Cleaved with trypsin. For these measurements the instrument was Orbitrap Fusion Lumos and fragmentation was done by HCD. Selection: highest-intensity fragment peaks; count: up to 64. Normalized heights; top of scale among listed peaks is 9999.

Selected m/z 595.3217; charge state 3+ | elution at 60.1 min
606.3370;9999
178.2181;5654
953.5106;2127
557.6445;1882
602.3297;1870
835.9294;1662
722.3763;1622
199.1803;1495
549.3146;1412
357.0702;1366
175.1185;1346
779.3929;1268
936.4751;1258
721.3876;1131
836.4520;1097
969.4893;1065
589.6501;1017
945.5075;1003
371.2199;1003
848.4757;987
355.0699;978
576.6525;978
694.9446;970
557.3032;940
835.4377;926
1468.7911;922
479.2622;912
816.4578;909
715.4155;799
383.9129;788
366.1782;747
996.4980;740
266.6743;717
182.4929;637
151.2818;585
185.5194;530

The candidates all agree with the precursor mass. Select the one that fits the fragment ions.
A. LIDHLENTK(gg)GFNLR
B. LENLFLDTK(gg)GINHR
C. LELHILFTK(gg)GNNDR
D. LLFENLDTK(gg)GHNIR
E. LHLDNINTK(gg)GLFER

Option A: LIDHLENTK(gg)GFNLR. Matched fragment ions of the b and y series: 10 for A, 2 for B, 2 for C, 3 for D and 3 for E.

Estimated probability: 99%
Explained peaks: {"175.1185": "y1", "199.1803": "a2", "366.1782": "int(IDH)", "479.2622": "b4", "549.3146": "y4", "589.6501": "precursor-NH3 3+", "606.3370": "y5", "721.3876": "b6", "779.3929": "y12 2+", "835.4377": "b7", "835.9294": "y13 2+", "848.4757": "y6", "936.4751": "b8"}